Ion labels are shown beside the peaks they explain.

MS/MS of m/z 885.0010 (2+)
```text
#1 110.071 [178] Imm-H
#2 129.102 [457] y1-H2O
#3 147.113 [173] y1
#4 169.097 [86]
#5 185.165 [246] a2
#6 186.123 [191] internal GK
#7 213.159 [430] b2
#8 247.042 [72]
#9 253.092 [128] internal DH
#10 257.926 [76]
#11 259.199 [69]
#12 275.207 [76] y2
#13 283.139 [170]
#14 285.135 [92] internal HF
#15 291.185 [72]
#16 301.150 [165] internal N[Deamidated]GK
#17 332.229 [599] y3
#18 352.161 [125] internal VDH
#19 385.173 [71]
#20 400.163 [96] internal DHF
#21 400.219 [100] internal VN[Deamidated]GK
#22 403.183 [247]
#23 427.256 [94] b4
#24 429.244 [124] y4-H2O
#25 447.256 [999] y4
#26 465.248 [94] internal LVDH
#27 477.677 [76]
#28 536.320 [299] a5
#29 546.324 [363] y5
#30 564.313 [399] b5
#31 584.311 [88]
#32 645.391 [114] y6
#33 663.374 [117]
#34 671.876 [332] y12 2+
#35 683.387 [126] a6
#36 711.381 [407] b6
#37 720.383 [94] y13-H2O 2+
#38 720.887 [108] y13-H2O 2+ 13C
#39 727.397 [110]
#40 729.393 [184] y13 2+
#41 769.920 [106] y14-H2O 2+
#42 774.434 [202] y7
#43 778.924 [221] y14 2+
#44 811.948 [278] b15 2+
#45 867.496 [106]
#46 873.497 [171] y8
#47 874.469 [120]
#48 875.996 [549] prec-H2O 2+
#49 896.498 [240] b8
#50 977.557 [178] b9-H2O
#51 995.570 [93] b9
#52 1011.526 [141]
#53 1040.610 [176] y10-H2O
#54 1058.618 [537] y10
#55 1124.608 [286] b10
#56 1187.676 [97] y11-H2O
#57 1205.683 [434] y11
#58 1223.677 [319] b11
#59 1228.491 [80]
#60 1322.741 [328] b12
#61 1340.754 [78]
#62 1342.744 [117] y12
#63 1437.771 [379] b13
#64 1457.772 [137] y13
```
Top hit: VLVDHFGKVEVVN[Deamidated]GKK
Match confidence: high, 99%
Chemical formula: C81H133N21O23; Calculated monoisotopic mass: 1767.9883 Da; Precursor error: -0.5 ppm; Share of listed intensity explained: 87%; Bond coverage: 13 of 15; Precursor neutral mass: 1767.987 Da; Order not fixed by the main ion series: V1-L2, G7-K8

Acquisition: Source species: Prevotella intermedia ATCC 25611 = DSM 20706. The protein sample was treated with trypsin for digestion. Which instrument? Orbitrap Fusion Lumos.